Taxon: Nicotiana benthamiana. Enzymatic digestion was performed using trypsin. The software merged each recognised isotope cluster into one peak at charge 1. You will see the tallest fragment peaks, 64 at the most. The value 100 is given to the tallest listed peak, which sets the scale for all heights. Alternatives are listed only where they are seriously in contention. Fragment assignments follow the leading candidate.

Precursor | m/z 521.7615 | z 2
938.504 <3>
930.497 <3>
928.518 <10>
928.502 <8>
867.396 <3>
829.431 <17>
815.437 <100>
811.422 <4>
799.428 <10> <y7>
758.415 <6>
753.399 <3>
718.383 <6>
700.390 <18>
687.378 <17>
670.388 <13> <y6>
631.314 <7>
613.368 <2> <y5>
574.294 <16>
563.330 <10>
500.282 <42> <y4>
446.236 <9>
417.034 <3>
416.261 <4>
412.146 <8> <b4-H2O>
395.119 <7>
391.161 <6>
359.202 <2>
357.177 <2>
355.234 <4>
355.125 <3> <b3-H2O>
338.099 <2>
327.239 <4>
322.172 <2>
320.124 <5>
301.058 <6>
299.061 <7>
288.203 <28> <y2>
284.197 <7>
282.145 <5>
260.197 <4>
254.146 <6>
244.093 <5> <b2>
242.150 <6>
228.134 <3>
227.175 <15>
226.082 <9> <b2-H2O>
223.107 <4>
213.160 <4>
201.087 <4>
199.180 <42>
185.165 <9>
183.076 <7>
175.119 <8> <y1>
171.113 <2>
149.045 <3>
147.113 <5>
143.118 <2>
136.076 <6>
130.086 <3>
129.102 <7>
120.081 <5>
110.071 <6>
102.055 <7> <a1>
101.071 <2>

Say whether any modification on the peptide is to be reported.
No modification to report.

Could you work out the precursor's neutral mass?
1041.508 Da, i.e. (m/z − 1.00728) × 2.

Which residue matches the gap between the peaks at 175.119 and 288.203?
A residue mass of 113.084, that of leucine or isoleucine (L/I), matches the observed gap of 113.084.

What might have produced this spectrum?
ENEGIPDLR (confidence 99%)

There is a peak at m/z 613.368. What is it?
That peak, m/z 613.368, is y5: the last 5 residues (IPDLR), charge 1+.

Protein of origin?
Uncharacterized protein LOC104218021 (LOC104218021, A0A1U7VP30, Nicotiana sylvestris), residues 271 to 279 (not unique: other genes encoding it, 2).

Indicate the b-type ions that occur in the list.
b2.

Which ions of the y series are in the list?
y1, y2, y4, y5, y6 and y7.